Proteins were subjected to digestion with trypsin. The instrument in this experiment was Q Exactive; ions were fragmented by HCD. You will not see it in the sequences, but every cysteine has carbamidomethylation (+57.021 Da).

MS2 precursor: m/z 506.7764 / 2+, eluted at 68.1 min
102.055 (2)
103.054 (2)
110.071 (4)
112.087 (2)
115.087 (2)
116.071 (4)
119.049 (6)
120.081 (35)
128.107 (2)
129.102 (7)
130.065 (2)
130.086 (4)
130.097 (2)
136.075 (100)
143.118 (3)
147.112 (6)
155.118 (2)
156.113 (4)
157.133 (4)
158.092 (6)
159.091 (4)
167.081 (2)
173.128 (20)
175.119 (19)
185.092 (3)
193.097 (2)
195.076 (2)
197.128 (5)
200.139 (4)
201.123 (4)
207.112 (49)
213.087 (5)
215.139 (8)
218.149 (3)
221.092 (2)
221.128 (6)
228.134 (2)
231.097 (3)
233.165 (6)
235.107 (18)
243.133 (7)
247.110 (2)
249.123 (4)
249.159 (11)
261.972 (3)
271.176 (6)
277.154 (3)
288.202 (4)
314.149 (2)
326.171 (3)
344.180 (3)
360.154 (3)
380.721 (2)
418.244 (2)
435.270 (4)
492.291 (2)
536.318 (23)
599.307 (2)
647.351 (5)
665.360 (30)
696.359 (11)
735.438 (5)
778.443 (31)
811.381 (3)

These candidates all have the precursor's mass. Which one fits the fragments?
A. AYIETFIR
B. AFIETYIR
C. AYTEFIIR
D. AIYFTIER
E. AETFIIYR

The answer is AYIETFIR, option A.

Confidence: confident, 99%
Identified fragments: imm E at 102.055; imm R-NH3 at 112.087; imm F at 120.081; imm Y at 136.075; y1-NH3 at 158.092; y1 at 175.119; a2 at 207.112; int(ET-H2O) at 213.087; int(IE-CO) at 215.139; int(TF-CO) at 221.128; int(ET) at 231.097; b2 at 235.107; int(IE) at 243.133; int(TF) at 249.123; int(YI-CO) at 249.159; y2-NH3 at 271.176; int(YI) at 277.154; y2 at 288.202; int(IET-H2O) at 326.171; int(IET) at 344.180; y6-H2O 2+ at 380.721; y3-NH3 at 418.244; y3 at 435.270; y4 at 536.318; y5-H2O at 647.351; y5 at 665.360; y6 at 778.443